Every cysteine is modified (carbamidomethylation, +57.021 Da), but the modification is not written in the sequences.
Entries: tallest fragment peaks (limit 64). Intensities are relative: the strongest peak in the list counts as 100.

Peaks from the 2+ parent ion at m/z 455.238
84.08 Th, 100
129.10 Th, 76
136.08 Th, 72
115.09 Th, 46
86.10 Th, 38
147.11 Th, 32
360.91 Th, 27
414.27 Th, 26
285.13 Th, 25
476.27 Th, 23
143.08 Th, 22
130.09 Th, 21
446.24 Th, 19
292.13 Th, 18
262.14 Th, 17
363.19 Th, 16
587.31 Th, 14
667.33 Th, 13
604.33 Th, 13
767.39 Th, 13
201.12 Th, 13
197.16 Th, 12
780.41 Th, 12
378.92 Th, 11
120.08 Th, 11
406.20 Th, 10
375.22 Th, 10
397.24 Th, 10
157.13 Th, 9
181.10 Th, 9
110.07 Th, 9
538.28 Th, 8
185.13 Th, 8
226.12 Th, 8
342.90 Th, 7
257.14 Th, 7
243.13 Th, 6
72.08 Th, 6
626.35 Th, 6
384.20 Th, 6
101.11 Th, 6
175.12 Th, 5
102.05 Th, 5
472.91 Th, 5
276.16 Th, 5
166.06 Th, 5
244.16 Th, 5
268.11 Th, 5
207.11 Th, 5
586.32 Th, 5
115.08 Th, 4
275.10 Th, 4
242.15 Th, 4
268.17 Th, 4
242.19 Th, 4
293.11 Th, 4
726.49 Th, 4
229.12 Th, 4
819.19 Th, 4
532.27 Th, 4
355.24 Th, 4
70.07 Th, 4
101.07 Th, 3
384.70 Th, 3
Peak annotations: imm. K-NH3 at 84.08; imm. L/I at 86.10; imm. Q at 101.07; imm. K at 101.11; imm. E at 102.05; a2 at 115.09; y1-H2O at 129.10; y1-NH3 at 130.09; imm. Y at 136.08; b2 at 143.08; y1 at 147.11; y2 at 276.16; y3 at 363.19; y6++ at 384.20; y4 at 476.27; y5-H2O at 586.32; y5-NH3 at 587.31; y5 at 604.33; y6 at 767.39
Rank 1: AAYQLSEK, 99%
Modified residues: none
Monoisotopic mass: 908.4603 Da
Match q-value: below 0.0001
From protein: Glycerol-3-phosphate dehydrogenase [NAD(P)+] (gpsA, A0ABM5LY45)
Location: 289-296
Precursor neutral mass: 908.461 Da
Order taken from the database: none
Looks chimeric with: KIEYLDK/2 at m/z 454.76, with b2 at 242.19; y2 at 262.14; y3 at 375.22; y4 at 538.28; y5 at 667.33; y6 at 780.41

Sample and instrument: The sample was obtained from Bacillus atrophaeus ATCC 9372. The sample: strain: ATCC 9372; material: spores; extract: SDS-PAGE single band, trypsin digest. Digestion: trypsin. Instrument of acquisition: Q Exactive HF.